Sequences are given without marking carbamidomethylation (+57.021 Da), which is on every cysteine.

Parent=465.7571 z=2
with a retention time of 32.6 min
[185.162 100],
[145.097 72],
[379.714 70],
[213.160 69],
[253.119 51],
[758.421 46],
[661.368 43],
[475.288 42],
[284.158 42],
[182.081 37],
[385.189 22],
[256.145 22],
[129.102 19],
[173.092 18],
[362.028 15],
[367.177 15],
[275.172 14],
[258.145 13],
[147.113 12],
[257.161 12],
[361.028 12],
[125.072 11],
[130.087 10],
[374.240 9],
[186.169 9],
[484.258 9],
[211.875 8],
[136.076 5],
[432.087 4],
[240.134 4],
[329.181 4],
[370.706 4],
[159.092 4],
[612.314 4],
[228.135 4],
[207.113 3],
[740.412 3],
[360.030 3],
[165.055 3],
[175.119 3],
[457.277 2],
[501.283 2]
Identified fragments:
147.113	y1 +K
275.172	y2 +Q
374.240	y3 +V
475.288	y4 +T
661.368	y5 +W
758.421	y6 +P
379.714	y6^2
173.092	b2 +TA
129.102	y1-18
130.087	y1-17
257.161	y2-18
258.145	y2-17
457.277	y4-18
740.412	y6-18
370.706	y6-18^2
145.097	a2
228.135	internal-VQ
329.181	internal-TVQ
367.177	internal-PWT-18
385.189	internal-PWT
484.258	internal-PWTV
612.314	internal-PWTVQ
159.092	immonium W
Potential peptides:
1. TAPWTVQK: near certain, 99%
Formula: C43H67N11O12; Calculated monoisotopic mass: 929.4971 Da; Matched intensity: 53%; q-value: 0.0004

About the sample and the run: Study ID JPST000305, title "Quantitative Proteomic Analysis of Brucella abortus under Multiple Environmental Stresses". Sampled organism(s): Brucella abortus. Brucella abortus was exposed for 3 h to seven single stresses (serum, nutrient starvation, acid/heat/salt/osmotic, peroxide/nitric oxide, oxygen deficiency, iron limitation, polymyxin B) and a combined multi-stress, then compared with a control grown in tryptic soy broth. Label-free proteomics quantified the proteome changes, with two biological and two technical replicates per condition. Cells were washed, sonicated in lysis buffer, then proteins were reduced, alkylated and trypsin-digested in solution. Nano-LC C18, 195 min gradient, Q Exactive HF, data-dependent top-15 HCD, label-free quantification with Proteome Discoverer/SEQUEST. The sample: strain: 104-M; material: cells. Proteolysis was carried out with trypsin.